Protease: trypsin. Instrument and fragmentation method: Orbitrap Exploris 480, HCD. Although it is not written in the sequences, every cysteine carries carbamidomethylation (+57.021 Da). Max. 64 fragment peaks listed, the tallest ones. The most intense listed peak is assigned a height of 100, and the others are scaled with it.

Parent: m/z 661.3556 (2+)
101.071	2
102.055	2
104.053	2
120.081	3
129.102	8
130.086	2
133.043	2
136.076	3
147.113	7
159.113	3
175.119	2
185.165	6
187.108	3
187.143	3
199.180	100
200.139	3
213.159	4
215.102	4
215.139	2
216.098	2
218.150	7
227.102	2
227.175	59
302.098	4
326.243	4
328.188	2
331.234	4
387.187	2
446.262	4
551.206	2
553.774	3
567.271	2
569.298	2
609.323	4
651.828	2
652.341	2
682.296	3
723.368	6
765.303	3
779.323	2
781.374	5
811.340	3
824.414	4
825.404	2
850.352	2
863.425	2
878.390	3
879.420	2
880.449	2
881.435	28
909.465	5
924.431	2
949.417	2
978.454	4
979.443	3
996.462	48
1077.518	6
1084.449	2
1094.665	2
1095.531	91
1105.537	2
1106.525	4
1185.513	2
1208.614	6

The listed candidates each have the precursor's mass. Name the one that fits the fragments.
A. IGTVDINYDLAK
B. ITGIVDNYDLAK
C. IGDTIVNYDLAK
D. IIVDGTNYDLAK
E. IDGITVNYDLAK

(D)

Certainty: very high
What each peak is:
mz,ion
147.113,y1
218.150,y2
331.234,y3
446.262,y4
609.323,y5
723.368,y6
824.414,y7
881.435,y8
996.462,y9
1095.531,y10
1208.614,y11
227.175,b2
326.243,b3
129.102,y1-H2O
130.086,y1-NH3
200.139,y2-H2O
863.425,y8-H2O
978.454,y9-H2O
979.443,y9-NH3
1077.518,y10-H2O
199.180,a2
652.341,p-H2O 2+
185.165,int(IV-CO)
187.108,int(VD-CO)
213.159,int(IV)
215.102,int(VD)
216.098,int(TN)
328.188,int(IVD)
136.076,Imm-Y